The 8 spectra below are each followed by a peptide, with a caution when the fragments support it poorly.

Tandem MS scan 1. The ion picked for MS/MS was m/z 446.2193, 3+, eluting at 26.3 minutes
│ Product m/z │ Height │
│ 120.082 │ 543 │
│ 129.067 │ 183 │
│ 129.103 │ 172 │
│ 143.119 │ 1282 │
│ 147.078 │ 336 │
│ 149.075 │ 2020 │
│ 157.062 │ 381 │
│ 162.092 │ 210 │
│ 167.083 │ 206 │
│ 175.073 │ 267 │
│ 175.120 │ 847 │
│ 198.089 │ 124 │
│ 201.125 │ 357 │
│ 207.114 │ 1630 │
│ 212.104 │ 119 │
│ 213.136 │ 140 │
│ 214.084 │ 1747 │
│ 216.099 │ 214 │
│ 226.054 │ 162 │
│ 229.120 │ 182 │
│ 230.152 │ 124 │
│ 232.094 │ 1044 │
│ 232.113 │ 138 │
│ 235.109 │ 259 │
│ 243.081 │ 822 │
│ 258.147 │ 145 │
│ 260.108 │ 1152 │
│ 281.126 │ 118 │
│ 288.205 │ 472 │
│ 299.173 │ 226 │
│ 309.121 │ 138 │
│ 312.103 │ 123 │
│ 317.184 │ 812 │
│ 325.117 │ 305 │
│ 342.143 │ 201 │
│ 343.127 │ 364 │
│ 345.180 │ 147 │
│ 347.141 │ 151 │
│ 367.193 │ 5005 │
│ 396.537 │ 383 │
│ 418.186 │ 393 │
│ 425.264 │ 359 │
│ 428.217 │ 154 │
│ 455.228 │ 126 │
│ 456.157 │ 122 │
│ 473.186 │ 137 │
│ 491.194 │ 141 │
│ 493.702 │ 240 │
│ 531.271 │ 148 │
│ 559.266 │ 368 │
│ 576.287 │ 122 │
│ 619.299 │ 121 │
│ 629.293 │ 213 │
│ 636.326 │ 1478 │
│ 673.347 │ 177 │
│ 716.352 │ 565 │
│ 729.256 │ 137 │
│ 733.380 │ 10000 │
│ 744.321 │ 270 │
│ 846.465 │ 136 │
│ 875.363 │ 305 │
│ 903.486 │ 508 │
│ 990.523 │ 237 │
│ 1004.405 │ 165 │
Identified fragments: 175.120 y1, 288.205 y2, 425.264 y3, 213.136 y3^2, 636.326 y6, 733.380 y7, 367.193 y7^2, 846.465 y8, 903.486 y9, 990.523 y10, 260.108 b2, 347.141 b3, 491.194 b5, 619.299 y6-NH3, 716.352 y7-NH3, 243.081 b2-NH3, 473.186 b5-H2O, 232.113 a2, 147.078 internal-SS-CO, 157.062 internal-SS-H2O, 175.073 internal-SS, 198.089 internal-QS-H2O, 214.084 internal-SSG-H2O, 216.099 internal-QS, 232.094 internal-SSG, 258.147 internal-SGI, 309.121 internal-PN[-17.0265]GG, 345.180 internal-SSGI, 559.266 internal-PN[-17.0265]GGHI
Call: MQSSGIPN[-17.0265]GGHIR [moderate]
Precursor neutral mass: 1335.636 Da

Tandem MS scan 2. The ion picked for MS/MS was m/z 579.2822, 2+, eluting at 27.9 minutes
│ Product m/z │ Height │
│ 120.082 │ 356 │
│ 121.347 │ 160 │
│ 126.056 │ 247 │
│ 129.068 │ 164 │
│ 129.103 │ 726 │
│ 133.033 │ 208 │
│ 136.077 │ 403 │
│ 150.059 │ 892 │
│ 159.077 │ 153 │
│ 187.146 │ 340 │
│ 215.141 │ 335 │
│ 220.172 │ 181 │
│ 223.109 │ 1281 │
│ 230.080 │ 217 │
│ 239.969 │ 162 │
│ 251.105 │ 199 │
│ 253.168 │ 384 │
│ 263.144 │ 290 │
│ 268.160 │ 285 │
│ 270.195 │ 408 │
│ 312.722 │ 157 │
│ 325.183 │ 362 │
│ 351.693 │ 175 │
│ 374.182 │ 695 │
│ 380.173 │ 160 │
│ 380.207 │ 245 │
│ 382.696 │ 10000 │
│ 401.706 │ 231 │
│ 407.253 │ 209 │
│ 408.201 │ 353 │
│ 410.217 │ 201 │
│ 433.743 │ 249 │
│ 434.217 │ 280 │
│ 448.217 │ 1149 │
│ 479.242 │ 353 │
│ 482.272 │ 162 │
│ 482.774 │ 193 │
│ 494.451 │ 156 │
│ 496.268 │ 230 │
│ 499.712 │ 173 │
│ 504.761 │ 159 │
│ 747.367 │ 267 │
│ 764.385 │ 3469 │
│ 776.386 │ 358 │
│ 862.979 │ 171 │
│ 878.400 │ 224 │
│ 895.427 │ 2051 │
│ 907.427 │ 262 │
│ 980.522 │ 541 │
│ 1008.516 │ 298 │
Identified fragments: 150.059 y1, 263.144 y2, 270.195 b2, 407.253 b3, 268.160 b4^2, 325.183 b5^2, 764.385 b6, 382.696 b6^2, 895.427 b7, 448.217 b7^2, 1008.516 b8, 504.761 b8^2, 253.168 b2-NH3, 374.182 b6-NH3^2, 878.400 b7-NH3, 980.522 a8, 230.080 internal-ND, 380.173 internal-HQN
Call: IRHQNDMLM [very high]
Chemical formula: C47H80N16O14S2 | Bond coverage: 7 of 8 | Precursor neutral mass: 1156.550 Da

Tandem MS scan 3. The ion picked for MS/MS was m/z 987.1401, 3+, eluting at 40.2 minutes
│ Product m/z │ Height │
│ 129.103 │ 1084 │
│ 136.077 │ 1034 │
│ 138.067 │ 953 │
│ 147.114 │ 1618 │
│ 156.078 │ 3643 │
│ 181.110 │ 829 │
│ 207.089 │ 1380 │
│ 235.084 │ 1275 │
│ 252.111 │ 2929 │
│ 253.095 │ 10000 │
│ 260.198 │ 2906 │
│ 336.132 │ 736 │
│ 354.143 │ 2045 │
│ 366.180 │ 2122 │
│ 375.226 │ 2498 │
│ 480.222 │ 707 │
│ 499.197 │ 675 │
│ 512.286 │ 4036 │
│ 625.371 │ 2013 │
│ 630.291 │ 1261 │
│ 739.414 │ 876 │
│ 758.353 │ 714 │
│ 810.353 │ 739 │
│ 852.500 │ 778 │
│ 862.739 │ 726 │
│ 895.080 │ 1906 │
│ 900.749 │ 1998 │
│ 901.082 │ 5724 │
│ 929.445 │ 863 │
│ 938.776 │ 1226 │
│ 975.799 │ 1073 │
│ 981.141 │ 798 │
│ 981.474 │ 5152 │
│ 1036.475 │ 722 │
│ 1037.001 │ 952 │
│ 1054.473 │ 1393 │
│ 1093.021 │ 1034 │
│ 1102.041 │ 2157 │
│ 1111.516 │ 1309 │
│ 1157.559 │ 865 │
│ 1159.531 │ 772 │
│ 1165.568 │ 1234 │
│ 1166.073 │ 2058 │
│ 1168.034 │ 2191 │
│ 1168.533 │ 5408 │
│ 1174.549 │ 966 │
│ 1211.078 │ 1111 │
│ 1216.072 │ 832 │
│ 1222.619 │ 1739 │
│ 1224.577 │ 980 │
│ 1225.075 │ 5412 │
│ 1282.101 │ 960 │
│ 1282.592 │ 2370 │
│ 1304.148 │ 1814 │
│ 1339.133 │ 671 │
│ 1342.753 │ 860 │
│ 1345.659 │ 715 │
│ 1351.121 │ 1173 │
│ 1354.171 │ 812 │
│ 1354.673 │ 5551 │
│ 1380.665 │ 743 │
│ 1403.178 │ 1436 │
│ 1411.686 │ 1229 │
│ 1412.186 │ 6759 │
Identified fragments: 147.114 y1, 260.198 y2, 375.226 y3, 512.286 y4, 625.371 y5, 739.414 y6, 852.500 y7, 1165.568 y19^2, 1354.171 y22^2, 1411.686 y23^2, 253.095 b2, 354.143 b3, 630.291 b5, 758.353 b6, 1054.473 b17^2, 1168.034 b19^2, 1224.577 b20^2, 129.103 y1-H2O, 1093.021 y18-NH3^2, 1345.659 y22-NH3^2, 1403.178 y23-NH3^2, 235.084 b2-H2O, 336.132 b3-H2O, 499.197 b4-H2O, 981.141 prec-H2O^3, 981.474 prec-NH3^3, 366.180 internal-IHD, 480.222 internal-NIHD, 136.077 imm Y, 1166.073 y19^2 13C, 1168.533 b19^2 13C
Call: HN[+0.9840]TYLQEC[+57.0215]TGQREPTYQLNIHDIK [high]
Chemical formula: C127H195N37O43S | Bond coverage: 12 of 23 | Precursor neutral mass: 2958.398 Da

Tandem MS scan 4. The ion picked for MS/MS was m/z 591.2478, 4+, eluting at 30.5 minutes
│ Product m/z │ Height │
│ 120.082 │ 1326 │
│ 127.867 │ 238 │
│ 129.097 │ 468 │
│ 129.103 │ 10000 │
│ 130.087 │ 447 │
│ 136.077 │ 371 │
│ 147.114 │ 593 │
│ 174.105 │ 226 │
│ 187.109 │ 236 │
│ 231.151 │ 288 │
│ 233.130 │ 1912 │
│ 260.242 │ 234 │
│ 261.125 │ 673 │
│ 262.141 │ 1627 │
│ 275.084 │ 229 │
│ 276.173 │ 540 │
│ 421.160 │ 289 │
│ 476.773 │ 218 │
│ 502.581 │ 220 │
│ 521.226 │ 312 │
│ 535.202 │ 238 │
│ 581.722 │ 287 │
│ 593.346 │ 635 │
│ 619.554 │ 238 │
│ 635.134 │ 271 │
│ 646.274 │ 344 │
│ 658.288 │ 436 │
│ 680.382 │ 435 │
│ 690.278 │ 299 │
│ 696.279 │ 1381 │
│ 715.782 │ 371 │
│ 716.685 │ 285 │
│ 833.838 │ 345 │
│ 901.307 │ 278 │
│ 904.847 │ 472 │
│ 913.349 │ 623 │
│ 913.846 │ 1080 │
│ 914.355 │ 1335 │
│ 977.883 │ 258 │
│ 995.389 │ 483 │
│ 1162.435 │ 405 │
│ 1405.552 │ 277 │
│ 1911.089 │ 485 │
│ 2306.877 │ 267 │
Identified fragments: 147.114 y1, 262.141 y2, 521.226 y5, 658.288 y6, 1162.435 y10, 581.722 y10^2, 1405.552 y12, 833.838 y14^2, 913.846 y15^2, 995.389 y16^2, 696.279 y17^3, 276.173 b2, 129.103 y1-H2O, 130.087 y1-NH3, 904.847 y15-H2O^2, 535.202 internal-PYC[+57.0215]N, 120.082 imm F, 136.077 imm Y, 914.355 y15^2 13C
Call: FKPYC[+57.0215]NFDKYD[-18.0106]EDHSGDDK [very low]; FKPYC[+57.0215]NFDKYDED[-18.0106]HSGDDK [very low]; FKPYC[+57.0215]NFDKYDE[-18.0106]DHSGDDK [very low]
Precursor neutral mass: 2360.962 Da

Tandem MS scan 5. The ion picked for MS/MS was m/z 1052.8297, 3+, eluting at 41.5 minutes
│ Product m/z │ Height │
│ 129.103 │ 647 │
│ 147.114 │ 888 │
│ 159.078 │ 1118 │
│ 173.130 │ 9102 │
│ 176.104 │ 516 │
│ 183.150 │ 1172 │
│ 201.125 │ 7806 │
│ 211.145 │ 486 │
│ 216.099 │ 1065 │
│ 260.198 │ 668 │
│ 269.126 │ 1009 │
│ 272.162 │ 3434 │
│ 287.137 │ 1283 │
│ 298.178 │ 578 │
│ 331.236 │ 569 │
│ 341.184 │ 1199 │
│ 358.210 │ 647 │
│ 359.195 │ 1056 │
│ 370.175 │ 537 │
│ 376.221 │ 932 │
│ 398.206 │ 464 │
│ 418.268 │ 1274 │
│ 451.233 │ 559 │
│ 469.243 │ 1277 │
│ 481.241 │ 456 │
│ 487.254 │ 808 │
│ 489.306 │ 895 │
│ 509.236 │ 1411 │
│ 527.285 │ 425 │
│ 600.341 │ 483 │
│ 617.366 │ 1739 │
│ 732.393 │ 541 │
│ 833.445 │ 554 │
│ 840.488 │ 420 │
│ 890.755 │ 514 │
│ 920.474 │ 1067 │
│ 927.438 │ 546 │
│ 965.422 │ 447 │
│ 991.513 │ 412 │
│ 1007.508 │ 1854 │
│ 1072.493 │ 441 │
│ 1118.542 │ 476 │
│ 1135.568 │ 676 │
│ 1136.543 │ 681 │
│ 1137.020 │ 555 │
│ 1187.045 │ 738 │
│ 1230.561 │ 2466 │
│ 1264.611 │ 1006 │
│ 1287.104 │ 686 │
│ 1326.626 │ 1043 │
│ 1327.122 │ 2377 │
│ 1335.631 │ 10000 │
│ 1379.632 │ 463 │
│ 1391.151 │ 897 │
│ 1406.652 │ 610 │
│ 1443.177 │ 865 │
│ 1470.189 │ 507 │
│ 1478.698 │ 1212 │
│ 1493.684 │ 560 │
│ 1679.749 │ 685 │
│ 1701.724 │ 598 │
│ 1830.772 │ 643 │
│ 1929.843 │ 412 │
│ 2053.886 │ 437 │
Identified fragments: 147.114 y1, 260.198 y2, 331.236 y3, 418.268 y4, 489.306 y5, 617.366 y6, 732.393 y7, 833.445 y8, 920.474 y9, 1007.508 y10, 1135.568 y11, 1264.611 y12, 1379.632 y13, 1493.684 y14, 1701.724 y16, 1830.772 y17, 1929.843 y18, 965.422 y18^2, 1072.493 y20^2, 1187.045 y22^2, 1230.561 y23^2, 1287.104 y24^2, 1335.631 y25^2, 1443.177 y27^2, 1478.698 y28^2, 201.125 b2, 272.162 b3, 359.195 b4, 487.254 b5, 129.103 y1-H2O, 600.341 y6-NH3, 1118.542 y11-NH3, 1326.626 y25-H2O^2, 1327.122 y25-NH3^2, 1391.151 y26-NH3^2, 1470.189 y28-NH3^2, 341.184 b4-H2O, 469.243 b5-H2O, 173.130 a2, 159.078 internal-AS, 183.150 internal-PI-CO, 211.145 internal-PI, 216.099 internal-SQ, 269.126 internal-ASQ-H2O, 287.137 internal-ASQ, 298.178 internal-PIS, 527.285 internal-PISTQ
Call: TVASQPISTQTLVEGENDEQSSTDQASAIK with a sodium ion in place of a proton (+21.982 Da) (unlocalised) [high]
Precursor neutral mass: 3155.467 Da

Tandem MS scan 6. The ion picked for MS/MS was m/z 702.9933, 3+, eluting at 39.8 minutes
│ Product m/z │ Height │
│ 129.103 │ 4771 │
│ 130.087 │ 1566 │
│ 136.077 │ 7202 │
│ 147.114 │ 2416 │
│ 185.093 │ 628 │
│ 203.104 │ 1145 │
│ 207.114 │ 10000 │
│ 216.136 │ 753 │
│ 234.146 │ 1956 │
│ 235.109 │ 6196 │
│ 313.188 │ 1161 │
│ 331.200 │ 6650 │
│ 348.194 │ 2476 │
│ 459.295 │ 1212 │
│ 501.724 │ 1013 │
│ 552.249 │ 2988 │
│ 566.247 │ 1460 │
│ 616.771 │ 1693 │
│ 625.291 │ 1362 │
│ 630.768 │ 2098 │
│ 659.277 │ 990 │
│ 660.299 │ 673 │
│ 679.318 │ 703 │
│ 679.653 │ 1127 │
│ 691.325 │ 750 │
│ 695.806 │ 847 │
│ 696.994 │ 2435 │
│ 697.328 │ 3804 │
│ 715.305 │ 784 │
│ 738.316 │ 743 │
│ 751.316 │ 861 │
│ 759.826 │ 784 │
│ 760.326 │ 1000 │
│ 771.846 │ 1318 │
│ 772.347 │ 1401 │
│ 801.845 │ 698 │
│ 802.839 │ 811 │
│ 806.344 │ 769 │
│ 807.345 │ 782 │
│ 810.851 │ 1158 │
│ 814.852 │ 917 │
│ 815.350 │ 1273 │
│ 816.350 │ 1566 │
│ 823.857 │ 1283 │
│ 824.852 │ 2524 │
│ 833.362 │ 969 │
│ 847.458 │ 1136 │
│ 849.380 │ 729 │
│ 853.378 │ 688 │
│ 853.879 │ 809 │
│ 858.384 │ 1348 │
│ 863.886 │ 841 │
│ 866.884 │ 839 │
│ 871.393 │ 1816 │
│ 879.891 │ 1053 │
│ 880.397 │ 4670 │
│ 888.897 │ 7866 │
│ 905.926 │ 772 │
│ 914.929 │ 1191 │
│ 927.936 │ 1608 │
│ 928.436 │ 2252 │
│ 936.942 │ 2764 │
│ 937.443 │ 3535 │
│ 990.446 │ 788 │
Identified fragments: 147.114 y1, 234.146 y2, 331.200 y3, 459.295 y4, 847.458 y8, 759.826 y13^2, 823.857 y14^2, 880.397 y15^2, 936.942 y16^2, 679.318 y17^3, 235.109 b2, 348.194 b3, 888.897 b15^2, 129.103 y1-H2O, 130.087 y1-NH3, 216.136 y2-H2O, 313.188 y3-H2O, 751.316 y13-NH3^2, 814.852 y14-H2O^2, 815.350 y14-NH3^2, 871.393 y15-H2O^2, 927.936 y16-H2O^2, 928.436 y16-NH3^2, 879.891 b15-H2O^2, 207.114 a2, 696.994 prec-H2O^3, 697.328 prec-NH3^3, 185.093 internal-PS, 203.104 internal-TT, 136.077 imm Y, 679.653 y17^3 13C, 760.326 y13^2 13C, 937.443 y16^2 13C
Call: AYLLQNFNEEGTTEKPSK and a calcium ion in place of two protons (+37.947 Da), position not fixed by the fragments [high]
Precursor neutral mass: 2105.958 Da

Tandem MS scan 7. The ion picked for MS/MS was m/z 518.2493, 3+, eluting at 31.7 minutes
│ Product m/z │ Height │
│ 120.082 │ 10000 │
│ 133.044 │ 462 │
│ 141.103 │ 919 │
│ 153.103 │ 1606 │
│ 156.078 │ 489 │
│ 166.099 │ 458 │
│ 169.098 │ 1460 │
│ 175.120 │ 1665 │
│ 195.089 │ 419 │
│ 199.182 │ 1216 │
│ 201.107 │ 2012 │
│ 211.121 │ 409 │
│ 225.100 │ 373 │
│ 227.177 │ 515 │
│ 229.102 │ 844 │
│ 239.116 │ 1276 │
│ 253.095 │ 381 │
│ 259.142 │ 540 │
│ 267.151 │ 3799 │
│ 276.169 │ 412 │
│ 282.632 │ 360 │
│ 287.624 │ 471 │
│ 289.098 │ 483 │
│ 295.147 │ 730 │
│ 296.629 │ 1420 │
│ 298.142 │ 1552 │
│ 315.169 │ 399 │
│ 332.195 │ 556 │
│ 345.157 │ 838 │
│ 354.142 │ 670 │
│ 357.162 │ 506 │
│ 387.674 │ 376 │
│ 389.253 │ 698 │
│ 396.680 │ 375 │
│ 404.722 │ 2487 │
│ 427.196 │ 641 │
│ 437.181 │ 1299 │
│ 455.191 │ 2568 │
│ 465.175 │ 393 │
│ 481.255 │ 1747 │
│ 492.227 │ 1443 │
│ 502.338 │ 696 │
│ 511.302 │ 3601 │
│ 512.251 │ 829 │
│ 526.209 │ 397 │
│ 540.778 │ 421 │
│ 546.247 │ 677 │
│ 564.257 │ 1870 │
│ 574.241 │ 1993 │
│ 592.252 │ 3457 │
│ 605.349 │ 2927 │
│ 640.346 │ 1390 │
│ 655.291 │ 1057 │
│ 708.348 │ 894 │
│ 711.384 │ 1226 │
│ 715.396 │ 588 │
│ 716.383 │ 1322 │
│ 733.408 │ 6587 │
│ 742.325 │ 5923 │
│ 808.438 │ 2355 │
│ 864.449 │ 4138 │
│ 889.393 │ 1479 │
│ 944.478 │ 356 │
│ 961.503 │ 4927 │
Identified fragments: 175.120 y1, 276.169 y2, 389.253 y3, 502.338 y4, 605.349 y5, 733.408 y6, 864.449 y7, 961.503 y8, 481.255 y8^2, 708.348 y12^2, 239.116 b2, 455.191 b4, 592.252 b5, 296.629 b5^2, 345.157 b6^2, 526.209 b9^2, 259.142 y2-NH3, 715.396 y6-H2O, 716.383 y6-NH3, 944.478 y8-NH3, 540.778 y9-H2O^2, 437.181 b4-H2O, 574.241 b5-H2O, 287.624 b5-H2O^2, 211.121 a2, 427.196 a4, 564.257 a5, 512.251 prec-H2O^3, 199.182 internal-IL-CO, 201.107 internal-PM-CO, 225.100 internal-DH-CO, 227.177 internal-IL, 229.102 internal-PM, 253.095 internal-DH, 354.142 internal-TDH, 357.162 internal-PMQ
Call: HTTDHPMQCILTR [very high]
Chemical formula: C64H105N21O20S2 | Bond coverage: 11 of 12 | Precursor neutral mass: 1551.726 Da

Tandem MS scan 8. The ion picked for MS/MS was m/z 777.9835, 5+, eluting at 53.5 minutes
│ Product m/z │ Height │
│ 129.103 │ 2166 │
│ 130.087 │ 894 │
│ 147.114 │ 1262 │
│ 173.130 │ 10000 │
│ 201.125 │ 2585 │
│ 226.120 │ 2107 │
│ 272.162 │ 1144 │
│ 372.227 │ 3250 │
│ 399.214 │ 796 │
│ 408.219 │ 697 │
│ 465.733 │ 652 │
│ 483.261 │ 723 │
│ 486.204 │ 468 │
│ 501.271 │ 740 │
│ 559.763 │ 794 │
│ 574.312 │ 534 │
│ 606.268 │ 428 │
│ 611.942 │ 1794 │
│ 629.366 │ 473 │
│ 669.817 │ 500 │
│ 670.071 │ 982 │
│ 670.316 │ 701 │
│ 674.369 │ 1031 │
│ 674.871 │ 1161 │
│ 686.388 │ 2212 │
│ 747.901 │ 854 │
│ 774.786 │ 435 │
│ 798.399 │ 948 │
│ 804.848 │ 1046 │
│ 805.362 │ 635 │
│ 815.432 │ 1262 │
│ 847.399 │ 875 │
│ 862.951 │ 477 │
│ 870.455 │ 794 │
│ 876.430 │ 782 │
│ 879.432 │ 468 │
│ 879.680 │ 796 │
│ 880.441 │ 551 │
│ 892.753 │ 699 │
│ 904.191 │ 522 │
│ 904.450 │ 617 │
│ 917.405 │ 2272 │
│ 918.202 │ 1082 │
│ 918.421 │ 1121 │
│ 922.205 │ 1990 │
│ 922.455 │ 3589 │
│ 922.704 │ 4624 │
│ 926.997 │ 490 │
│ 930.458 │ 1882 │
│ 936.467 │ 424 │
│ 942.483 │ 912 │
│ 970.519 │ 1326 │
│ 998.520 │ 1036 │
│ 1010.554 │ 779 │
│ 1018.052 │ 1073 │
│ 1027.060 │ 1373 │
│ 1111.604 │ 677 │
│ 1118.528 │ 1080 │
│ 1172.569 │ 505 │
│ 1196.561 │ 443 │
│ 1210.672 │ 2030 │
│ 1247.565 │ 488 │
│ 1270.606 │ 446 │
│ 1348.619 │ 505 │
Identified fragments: 147.114 y1, 372.227 y3, 501.271 y4, 629.366 y5, 686.388 y6, 815.432 y7, 408.219 y7^2, 930.458 y8, 465.733 y8^2, 1118.528 y10, 559.763 y10^2, 1247.565 y11, 1348.619 y12, 804.848 y14^2, 917.405 y16^2, 611.942 y16^3, 1196.561 y21^2, 892.753 y23^3, 201.125 b2, 272.162 b3, 998.520 b9, 1111.604 b10, 1210.672 b11, 674.369 b12^2, 747.901 b13^2, 862.951 b15^2, 970.519 b17^2, 1027.060 b18^2, 942.483 b25^3, 129.103 y1-H2O, 130.087 y1-NH3, 483.261 y4-H2O, 798.399 y7-NH3, 399.214 y7-H2O^2, 1018.052 b18-H2O^2, 173.130 a2, 226.120 internal-PQ, 486.204 internal-PQME, 674.871 b12^2 13C
Call: SIAIMRPNN[+0.9840]LVHFTESKLPQMETEGMDEGKEPQK [low]; SIAIMRPN[+0.9840]NLVHFTESKLPQMETEGMDEGKEPQK [low]
Precursor neutral mass: 3884.881 Da

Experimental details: The proteins were cleaved with trypsin. Mass spectrometer Orbitrap Exploris 480, fragmentation HCD.